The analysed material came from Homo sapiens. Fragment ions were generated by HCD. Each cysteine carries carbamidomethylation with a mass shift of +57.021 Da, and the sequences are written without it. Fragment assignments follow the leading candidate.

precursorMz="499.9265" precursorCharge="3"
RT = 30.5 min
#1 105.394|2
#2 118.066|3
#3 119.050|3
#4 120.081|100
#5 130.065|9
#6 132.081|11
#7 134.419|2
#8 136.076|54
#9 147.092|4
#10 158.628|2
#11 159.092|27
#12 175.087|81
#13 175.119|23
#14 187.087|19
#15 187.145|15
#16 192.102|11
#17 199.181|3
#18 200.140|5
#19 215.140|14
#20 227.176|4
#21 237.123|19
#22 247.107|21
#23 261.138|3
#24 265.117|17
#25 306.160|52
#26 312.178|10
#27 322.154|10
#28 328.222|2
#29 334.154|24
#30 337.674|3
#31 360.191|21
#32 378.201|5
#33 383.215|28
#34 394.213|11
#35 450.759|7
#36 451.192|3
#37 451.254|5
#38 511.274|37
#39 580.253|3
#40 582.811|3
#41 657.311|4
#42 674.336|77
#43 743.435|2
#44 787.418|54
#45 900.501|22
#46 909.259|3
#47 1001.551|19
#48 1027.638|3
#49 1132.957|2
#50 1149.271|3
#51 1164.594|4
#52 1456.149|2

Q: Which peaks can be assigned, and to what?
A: 175.119 y1+, 312.178 y2+, 383.215 y3+, 511.274 y4+, 674.336 y5+, 337.674 y5++, 787.418 y6+, 394.213 y6++, 900.501 y7+, 450.759 y7++, 1001.551 y8+, 582.811 y9++, 334.154 b2+, 657.311 y5-NH3+, 580.253 b4-H2O+, 306.160 a2+, 187.145 internal TL-CO, 199.181 internal LL-CO, 215.140 internal TL, 227.176 internal LL, 237.123 internal YT-CO, 247.107 internal YT-H2O, 265.117 internal YT, 328.222 internal TLL, 360.191 internal YTL-H2O, 378.201 internal YTL, 120.081 immonium F, 136.076 immonium Y, 159.092 immonium W

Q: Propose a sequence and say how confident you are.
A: FWYTLLYQAHR [almost certain, 99%]

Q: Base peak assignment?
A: m/z 120.081 is labelled immonium F, which refers to the immonium ion of phenylalanine.

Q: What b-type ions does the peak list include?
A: b2.